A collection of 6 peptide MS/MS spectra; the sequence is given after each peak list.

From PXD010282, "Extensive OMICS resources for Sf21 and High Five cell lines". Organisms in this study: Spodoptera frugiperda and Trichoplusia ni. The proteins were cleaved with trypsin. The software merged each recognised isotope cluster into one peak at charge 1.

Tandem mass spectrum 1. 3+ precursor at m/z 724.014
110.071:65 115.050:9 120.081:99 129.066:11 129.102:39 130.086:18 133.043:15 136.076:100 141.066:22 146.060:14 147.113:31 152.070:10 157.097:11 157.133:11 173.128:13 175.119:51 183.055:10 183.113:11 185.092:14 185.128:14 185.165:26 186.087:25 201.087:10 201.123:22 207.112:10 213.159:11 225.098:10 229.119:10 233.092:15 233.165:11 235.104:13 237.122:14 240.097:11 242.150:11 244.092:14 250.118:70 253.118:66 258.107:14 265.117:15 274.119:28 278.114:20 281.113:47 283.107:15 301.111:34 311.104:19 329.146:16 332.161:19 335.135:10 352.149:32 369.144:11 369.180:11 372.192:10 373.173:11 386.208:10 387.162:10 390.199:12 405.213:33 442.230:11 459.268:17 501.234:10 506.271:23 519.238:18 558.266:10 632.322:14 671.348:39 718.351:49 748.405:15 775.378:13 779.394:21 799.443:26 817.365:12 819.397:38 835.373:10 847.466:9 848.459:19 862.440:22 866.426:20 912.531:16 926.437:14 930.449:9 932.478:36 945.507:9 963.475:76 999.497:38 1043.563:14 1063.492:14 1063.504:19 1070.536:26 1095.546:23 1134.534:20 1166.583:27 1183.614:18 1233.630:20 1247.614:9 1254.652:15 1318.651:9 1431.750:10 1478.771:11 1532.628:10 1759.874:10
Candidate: NYGIYHSIC[Carbamidomethyl]VPSFIEQDK
Assignment confidence: 99%
Monoisotopic mass: 2169.0201 Da
Fragment assignments: H immonium at 110.071, F immonium at 120.081, y1-H2O at 129.102, y1-NH3 at 130.086, C(cam) immonium at 133.043, Y immonium at 136.076, y1 at 147.113, a2 at 250.118, b2 at 278.114, internal PSF at 332.161, b3 at 335.135, y3-H2O at 372.192, y3-NH3 at 373.173, y3 at 390.199, y4-H2O at 501.234, y4 at 519.238, y5 at 632.322, y6 at 779.394, b7-H2O at 817.365, b7 at 835.373, y7 at 866.426, b8-H2O at 930.449, y8 at 963.475

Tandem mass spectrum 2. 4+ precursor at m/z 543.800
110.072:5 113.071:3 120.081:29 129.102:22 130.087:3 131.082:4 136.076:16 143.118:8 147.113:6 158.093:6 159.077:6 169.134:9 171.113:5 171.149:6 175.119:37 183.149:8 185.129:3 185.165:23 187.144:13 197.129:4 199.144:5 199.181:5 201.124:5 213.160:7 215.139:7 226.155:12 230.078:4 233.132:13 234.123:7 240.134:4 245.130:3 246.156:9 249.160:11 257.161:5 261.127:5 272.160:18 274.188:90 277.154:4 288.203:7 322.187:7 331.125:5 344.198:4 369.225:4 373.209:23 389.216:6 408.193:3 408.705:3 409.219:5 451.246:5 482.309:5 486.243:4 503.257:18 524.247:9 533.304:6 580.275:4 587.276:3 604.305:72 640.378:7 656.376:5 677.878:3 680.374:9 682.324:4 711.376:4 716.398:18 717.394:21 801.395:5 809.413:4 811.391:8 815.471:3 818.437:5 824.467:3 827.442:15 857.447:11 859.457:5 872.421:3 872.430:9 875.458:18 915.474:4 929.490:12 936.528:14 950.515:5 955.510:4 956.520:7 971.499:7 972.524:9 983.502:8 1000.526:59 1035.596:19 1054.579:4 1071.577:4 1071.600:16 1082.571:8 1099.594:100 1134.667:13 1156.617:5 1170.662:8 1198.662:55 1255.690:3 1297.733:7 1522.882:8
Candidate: KPTREGM[Oxidation]IAVVVGTITNDVR
Assignment confidence: 99%
Monoisotopic mass: 2171.1732 Da
Fragment assignments: internal GT-CO at 131.082, internal AV-CO at 143.118, y1-NH3 at 158.093, internal GT at 159.077, internal AV at 171.113, internal VV-CO at 171.149, y1 at 175.119, internal IA at 185.129, internal TI-CO at 187.144, internal TI-H2O at 197.129, internal VV at 199.144, internal TI at 215.139, b2 at 226.155, internal ND at 230.078, internal M[Oxidation]I-CO at 233.132, y2-NH3 at 257.161, internal M[Oxidation]I at 261.127, internal GTI at 272.160, y2 at 274.188, internal TND at 331.125, internal GTIT at 373.209, y3 at 389.216, b7^2 at 408.705, y4 at 503.257, y5-NH3 at 587.276, y5 at 604.305, b13^2 at 677.878, y6 at 717.394, y7 at 818.437, y8-H2O at 857.447, y8 at 875.458, b8 at 929.490, b9-CH4SO at 936.528, y9-H2O at 956.520, a9 at 972.524, b9-NH3 at 983.502, b9 at 1000.526, b10-CH4SO at 1035.596, a10 at 1071.600, b10-NH3 at 1082.571, b10 at 1099.594, b11-CH4SO at 1134.667, a11 at 1170.662, b11 at 1198.662, b12 at 1297.733

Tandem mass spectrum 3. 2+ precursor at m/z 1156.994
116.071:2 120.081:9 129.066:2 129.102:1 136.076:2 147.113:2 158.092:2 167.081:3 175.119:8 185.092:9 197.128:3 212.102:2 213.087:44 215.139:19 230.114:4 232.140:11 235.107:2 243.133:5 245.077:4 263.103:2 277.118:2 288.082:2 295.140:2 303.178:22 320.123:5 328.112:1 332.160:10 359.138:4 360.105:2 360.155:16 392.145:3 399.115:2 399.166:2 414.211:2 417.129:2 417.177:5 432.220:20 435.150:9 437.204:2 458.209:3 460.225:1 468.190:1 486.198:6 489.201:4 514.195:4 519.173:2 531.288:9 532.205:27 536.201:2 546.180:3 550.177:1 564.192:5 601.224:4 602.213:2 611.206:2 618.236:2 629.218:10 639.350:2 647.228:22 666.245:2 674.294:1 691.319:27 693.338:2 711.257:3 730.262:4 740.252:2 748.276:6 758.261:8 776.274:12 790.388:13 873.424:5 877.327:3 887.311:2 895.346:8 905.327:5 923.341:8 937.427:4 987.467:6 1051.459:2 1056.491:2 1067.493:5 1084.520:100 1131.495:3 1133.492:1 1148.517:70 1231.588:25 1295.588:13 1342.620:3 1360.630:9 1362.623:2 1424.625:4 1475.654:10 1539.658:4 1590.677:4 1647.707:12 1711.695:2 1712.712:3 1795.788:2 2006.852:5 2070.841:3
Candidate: EIPDFGDDEFPNM[Oxidation]VC[Carbamidomethyl]VEAGR
Assignment confidence: 99%
Monoisotopic mass: 2311.9725 Da
Fragment assignments: F immonium at 120.081, y1-NH3 at 158.092, y1 at 175.119, a2 at 215.139, y2 at 232.140, b2 at 243.133, internal GDD at 288.082, y3 at 303.178, internal DFG at 320.123, internal PNM[Oxidation] at 359.138, internal DDE at 360.105, internal PDF at 360.155, internal DEF at 392.145, y4-H2O at 414.211, internal PDFG at 417.177, y4 at 432.220, internal DFGD at 435.150, b4-H2O at 437.204, internal PNM[Oxidation]V at 458.209, internal DEFP at 489.201, y5 at 531.288, internal PDFGD at 532.205, internal PNM[Oxidation]VC[Carbamidomethyl] at 618.236, internal PDFGDD at 647.228, y6-NH3 at 674.294, y6 at 691.319, y7 at 790.388, y8-CH4SO at 873.424, y8 at 937.427, y9-CH4SO at 987.467, y9 at 1051.459, y10-CH4SO at 1084.520, y10-NH3 at 1131.495, y10 at 1148.517, y11-CH4SO at 1231.588, y11 at 1295.588, y12-CH4SO at 1360.630, y12 at 1424.625, y13-CH4SO at 1475.654, y13 at 1539.658, y14-CH4SO at 1590.677, y15-CH4SO at 1647.707, y15 at 1711.695, y15+i at 1712.712, y18-CH4SO at 2006.852, y18 at 2070.841

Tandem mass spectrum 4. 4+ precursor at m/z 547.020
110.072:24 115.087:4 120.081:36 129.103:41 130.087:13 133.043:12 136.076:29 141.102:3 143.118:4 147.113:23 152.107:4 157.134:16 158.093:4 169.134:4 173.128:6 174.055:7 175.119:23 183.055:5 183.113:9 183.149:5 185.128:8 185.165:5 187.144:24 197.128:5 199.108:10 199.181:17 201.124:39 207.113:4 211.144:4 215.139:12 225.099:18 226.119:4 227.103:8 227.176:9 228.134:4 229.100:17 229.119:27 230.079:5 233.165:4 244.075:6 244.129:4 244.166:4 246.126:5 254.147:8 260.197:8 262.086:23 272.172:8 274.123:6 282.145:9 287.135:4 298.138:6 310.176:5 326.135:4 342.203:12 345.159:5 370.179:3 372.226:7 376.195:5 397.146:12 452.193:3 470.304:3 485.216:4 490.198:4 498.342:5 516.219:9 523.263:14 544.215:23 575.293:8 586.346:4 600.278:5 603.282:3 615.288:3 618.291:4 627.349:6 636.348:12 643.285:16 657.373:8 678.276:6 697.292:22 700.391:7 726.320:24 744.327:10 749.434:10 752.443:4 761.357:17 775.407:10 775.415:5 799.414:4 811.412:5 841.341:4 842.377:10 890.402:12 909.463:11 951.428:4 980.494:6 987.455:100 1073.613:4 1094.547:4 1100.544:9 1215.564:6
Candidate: SHGDFVTIIDLPEGEHQYK
Assignment confidence: 99%
Monoisotopic mass: 2184.0487 Da
Fragment assignments: H immonium at 110.072, F immonium at 120.081, y1-H2O at 129.103, y1-NH3 at 130.087, Y immonium at 136.076, y1 at 147.113, b2 at 225.099, y2 at 310.176, internal IID at 342.203, b4 at 397.146, a5 at 516.219, b5 at 544.215, y4 at 575.293, a6 at 615.288, b6 at 643.285, b7-H2O at 726.320, b7 at 744.327, y6 at 761.357, y7 at 890.402, y8 at 987.455, y9 at 1100.544, y10 at 1215.564

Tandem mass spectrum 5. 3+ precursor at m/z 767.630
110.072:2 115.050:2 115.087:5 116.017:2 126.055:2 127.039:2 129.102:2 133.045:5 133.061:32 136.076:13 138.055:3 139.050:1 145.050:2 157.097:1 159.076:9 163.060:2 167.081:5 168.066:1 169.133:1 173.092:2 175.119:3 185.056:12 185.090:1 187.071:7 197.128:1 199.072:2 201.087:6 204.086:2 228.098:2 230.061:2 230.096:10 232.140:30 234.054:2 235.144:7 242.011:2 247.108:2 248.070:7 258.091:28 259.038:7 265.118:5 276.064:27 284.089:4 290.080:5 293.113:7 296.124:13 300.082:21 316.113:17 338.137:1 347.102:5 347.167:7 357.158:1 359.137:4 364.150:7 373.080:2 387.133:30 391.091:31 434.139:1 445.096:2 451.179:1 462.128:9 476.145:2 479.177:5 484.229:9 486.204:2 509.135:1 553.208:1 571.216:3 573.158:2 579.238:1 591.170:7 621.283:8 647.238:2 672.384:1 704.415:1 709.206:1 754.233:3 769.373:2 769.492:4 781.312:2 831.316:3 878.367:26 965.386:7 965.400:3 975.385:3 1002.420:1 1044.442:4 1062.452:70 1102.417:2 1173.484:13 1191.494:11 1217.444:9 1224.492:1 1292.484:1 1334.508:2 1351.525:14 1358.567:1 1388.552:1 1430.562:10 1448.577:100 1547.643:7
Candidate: DC[Carbamidomethyl]DAEYVPC[Carbamidomethyl]EPSPC[Carbamidomethyl]HHDGR
Assignment confidence: 99%
Monoisotopic mass: 2299.8681 Da
Fragment assignments: H immonium at 110.072, Y immonium at 136.076, internal PS-CO at 157.097, internal DA-CO at 159.076, internal PS-H2O at 167.081, internal VP-CO at 169.133, internal AE-CO at 173.092, y1 at 175.119, internal PS at 185.090, internal DA at 187.071, internal VP at 197.128, internal AE at 201.087, internal PC[Carbamidomethyl]-CO at 230.096, y2 at 232.140, a2 at 248.070, internal PC[Carbamidomethyl] at 258.091, internal EY-CO at 265.118, b2 at 276.064, internal C[Carbamidomethyl]E at 290.080, internal EY at 293.113, internal DAE at 316.113, internal C[Carbamidomethyl]DA at 347.102, y3 at 347.167, internal VPC[Carbamidomethyl] at 357.158, internal AEY at 364.150, b3-H2O at 373.080, internal PC[Carbamidomethyl]E at 387.133, b3 at 391.091, b4 at 462.128, internal C[Carbamidomethyl]DAE at 476.145, internal DAEY at 479.177, y4 at 484.229, internal VPC[Carbamidomethyl]E at 486.204, internal PC[Carbamidomethyl]EPS at 571.216, b5-H2O at 573.158, b5 at 591.170, y5 at 621.283, internal PC[Carbamidomethyl]HHD at 647.238, b6 at 754.233, y6 at 781.312, y7 at 878.367, y8 at 965.400, y9-H2O at 1044.442, y9 at 1062.452, y10-H2O at 1173.484, y10 at 1191.494, y11-NH3 at 1334.508, y11 at 1351.525, y12-H2O at 1430.562, y12 at 1448.577, y13 at 1547.643

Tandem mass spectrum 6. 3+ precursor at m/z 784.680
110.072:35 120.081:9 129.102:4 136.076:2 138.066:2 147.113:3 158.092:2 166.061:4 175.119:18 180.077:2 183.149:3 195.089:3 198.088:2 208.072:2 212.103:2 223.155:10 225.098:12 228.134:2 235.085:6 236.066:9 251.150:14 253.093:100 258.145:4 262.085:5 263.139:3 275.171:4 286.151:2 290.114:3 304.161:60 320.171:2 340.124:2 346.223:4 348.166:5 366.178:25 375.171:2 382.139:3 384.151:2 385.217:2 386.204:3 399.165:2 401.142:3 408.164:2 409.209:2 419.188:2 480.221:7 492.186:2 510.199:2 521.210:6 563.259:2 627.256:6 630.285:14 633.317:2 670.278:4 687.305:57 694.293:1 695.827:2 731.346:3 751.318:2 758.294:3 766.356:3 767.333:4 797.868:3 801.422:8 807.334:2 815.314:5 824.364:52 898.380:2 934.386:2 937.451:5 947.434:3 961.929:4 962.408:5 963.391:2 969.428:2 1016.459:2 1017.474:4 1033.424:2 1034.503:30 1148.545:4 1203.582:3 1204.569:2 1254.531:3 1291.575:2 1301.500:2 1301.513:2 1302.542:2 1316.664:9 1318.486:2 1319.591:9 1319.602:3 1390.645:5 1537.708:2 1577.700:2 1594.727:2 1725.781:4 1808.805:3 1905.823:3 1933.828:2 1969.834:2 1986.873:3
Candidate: DHINM[Oxidation]MGFAGNNPLHGPNDER
Assignment confidence: 98%
Monoisotopic mass: 2351.0171 Da
Fragment assignments: H immonium at 110.072, F immonium at 120.081, y1-NH3 at 158.092, y1 at 175.119, internal HG at 195.089, internal NP at 212.103, internal HI-CO at 223.155, a2 at 225.098, internal IN at 228.134, b2-H2O at 235.085, internal HI at 251.150, b2 at 253.093, internal NM[Oxidation] at 262.085, y2-H2O at 286.151, y2 at 304.161, b3-H2O at 348.166, b3 at 366.178, internal INM[Oxidation] at 375.171, internal GPND at 384.151, b7^2 at 408.164, y3 at 419.188, b4 at 480.221, b5-CH4SO at 563.259, b5 at 627.256, y5 at 630.285, y6-NH3 at 670.278, y6 at 687.305, b6-CH4SO at 694.293, y13^2 at 695.827, b7-CH4SO at 751.318, b6 at 758.294, y15^2 at 797.868, y7-NH3 at 807.334, b7 at 815.314, y7 at 824.364, y8 at 937.451, b9-CH4SO at 969.428, y9-NH3 at 1017.474, b9 at 1033.424, y9 at 1034.503, y10 at 1148.545, b12-CH4SO at 1254.531, b12-NH3 at 1301.500, y12 at 1319.602, y13 at 1390.645, y14 at 1537.708, y15-NH3 at 1577.700, y15 at 1594.727, y16 at 1725.781, y17-CH4SO at 1808.805, b18 at 1933.828, y18-NH3 at 1969.834